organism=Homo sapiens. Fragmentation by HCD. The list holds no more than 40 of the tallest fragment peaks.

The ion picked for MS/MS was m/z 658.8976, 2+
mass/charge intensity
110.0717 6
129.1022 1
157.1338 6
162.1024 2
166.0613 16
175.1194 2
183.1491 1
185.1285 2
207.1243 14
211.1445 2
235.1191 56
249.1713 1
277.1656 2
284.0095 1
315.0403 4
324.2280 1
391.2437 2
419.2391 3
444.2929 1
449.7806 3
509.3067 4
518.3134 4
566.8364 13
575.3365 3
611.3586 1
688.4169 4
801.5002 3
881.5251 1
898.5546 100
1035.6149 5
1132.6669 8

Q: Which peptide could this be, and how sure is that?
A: AIPHPLIMGVIR (confident, 99%)

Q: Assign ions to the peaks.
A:
imm(H): 110.0717
a2: 157.1338
y1: 175.1194
int IP-CO: 183.1491
b2: 185.1285
int PH-CO: 207.1243
int IP: 211.1445
int PH: 235.1191
int PLI: 324.2280
a4: 391.2437
b4: 419.2391
y4: 444.2929
y8(2+): 449.7806
y9(2+): 518.3134
y10(2+): 566.8364
y5: 575.3365
int PLIMGV: 611.3586
y6: 688.4169
y7: 801.5002
y8-NH3: 881.5251
y8: 898.5546
y9: 1035.6149
y10: 1132.6669